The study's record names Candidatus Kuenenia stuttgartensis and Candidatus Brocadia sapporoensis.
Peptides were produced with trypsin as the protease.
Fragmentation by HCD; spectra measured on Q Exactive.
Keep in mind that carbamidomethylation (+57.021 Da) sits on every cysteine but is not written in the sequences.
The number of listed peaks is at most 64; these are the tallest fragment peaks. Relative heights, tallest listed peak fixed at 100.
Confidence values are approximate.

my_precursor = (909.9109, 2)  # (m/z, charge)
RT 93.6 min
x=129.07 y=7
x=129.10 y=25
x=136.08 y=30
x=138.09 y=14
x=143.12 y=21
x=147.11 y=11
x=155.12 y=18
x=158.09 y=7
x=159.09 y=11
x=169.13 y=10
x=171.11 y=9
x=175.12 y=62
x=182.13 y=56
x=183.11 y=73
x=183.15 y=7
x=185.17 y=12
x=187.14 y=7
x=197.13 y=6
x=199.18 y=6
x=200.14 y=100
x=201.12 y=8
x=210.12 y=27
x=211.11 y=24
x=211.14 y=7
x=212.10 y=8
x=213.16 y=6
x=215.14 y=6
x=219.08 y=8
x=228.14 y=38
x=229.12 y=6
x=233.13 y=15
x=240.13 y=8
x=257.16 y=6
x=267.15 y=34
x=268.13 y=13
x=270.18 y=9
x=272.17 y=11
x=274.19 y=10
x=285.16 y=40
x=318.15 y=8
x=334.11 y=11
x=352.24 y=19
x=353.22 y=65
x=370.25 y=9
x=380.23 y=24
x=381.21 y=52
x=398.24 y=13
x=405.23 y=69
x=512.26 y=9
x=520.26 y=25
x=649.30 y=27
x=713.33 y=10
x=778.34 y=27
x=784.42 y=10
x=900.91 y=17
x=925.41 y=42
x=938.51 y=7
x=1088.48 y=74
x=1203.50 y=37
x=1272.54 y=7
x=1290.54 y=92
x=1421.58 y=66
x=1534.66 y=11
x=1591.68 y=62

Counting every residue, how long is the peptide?
Number of residues: 15.

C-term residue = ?
Arginine (R)

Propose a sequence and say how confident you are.
QVGLMSDYFEEDMVR (99%)

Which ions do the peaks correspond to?
* 200.14 = a2
* 1290.54 = y10
* 1088.48 = y8
* 405.23 = y3
* 1421.58 = y11
* 1591.68 = y13
* 175.12 = y1
* 381.21 = b4-NH3
* 925.41 = y7
* 285.16 = b3
* 228.14 = b2
* 1203.50 = y9
* 267.15 = b3-H2O
* 136.08 = immonium Y
* 649.30 = y5
* 210.12 = b2-H2O
* 778.34 = y6
* 520.26 = y4
* 380.23 = b4-H2O
* 211.11 = b2-NH3
* 143.12 = int. GL-CO
* 900.91 = parent-H2O 2+
* 268.13 = b3-NH3
* 398.24 = b4
* 1534.66 = y12
* 334.11 = int. MSD
* 274.19 = y2
* 713.33 = b7-H2O
* 171.11 = int. GL
* 270.18 = int. VGL
* 370.25 = a4
* 512.26 = b5-NH3
* 219.08 = int. MS
* 158.09 = y1-NH3
* 257.16 = a3

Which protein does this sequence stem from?
RidA family protein (KsCSTR_11150, Q1PYJ8, Kuenenia stuttgartiensis), residues 47 to 61.

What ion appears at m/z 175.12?
The ion at m/z 175.12 is y1, corresponding to the last residue (R), charge 1+.

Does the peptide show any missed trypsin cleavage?
Missed sites: 0.